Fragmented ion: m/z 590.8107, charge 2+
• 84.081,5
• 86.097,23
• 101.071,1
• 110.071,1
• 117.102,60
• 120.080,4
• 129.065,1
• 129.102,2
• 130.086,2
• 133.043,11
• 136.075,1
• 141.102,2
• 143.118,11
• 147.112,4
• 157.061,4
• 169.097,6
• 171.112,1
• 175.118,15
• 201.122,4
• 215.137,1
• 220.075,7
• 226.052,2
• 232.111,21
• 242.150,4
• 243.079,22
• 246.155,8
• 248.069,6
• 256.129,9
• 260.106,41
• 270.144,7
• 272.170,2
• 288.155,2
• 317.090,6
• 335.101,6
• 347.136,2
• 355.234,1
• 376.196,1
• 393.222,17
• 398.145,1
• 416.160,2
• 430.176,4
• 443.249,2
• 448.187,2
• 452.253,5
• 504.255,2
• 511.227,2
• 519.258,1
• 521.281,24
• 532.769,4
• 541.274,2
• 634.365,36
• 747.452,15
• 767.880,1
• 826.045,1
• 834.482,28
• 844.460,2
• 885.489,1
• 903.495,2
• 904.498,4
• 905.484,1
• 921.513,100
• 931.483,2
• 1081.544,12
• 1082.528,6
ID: VC(cam)SSLLQFAR 99%
Precursor mass error: -0.2 ppm | Matched intensity: 71% | Precursor neutral mass: 1179.607 Da
Peak labels:
• 84.081,5 (?)
• 86.097,23 (immonium L/I)
• 101.071,1 (immonium Q)
• 110.071,1 (?)
• 117.102,60 (?)
• 120.080,4 (immonium F)
• 129.065,1 (?)
• 129.102,2 (?)
• 130.086,2 (?)
• 133.043,11 (immonium C(cam))
• 136.075,1 (?)
• 141.102,2 (?)
• 143.118,11 (?)
• 147.112,4 (?)
• 157.061,4 (?)
• 169.097,6 (?)
• 171.112,1 (?)
• 175.118,15 (y1)
• 201.122,4 (int. SL)
• 215.137,1 (?)
• 220.075,7 (int. C(cam)S-CO)
• 226.052,2 (?)
• 232.111,21 (a2)
• 242.150,4 (int. LQ)
• 243.079,22 (?)
• 246.155,8 (y2)
• 248.069,6 (int. C(cam)S)
• 256.129,9 (?)
• 260.106,41 (b2)
• 270.144,7 (int. SSL-H2O)
• 272.170,2 (?)
• 288.155,2 (int. SSL)
• 317.090,6 (int. C(cam)SS-H2O)
• 335.101,6 (int. C(cam)SS)
• 347.136,2 (b3)
• 355.234,1 (int. LLQ)
• 376.196,1 (y3-NH3)
• 393.222,17 (y3)
• 398.145,1 (?)
• 416.160,2 (b4-H2O)
• 430.176,4 (?)
• 443.249,2 (?)
• 448.187,2 (int. C(cam)SSL)
• 452.253,5 (y8-H2O(2+))
• 504.255,2 (y4-NH3)
• 511.227,2 (?)
• 519.258,1 (?)
• 521.281,24 (y4)
• 532.769,4 (?)
• 541.274,2 (y9(2+))
• 634.365,36 (y5)
• 747.452,15 (y6)
• 767.880,1 (?)
• 826.045,1 (?)
• 834.482,28 (y7)
• 844.460,2 (?)
• 885.489,1 (?)
• 903.495,2 (y8-H2O)
• 904.498,4 (?)
• 905.484,1 (?)
• 921.513,100 (y8)
• 931.483,2 (?)
• 1081.544,12 (y9)
• 1082.528,6 (?)

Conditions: The sample was taken from Homo sapiens. Recorded for this sample: strain: K562; treatment: none (nuclear proteome); extract: nuclear extract, FASP digest; method: label-free, SAX fractionation; fraction: SAX pH 11. Precursor fragmentation: HCD.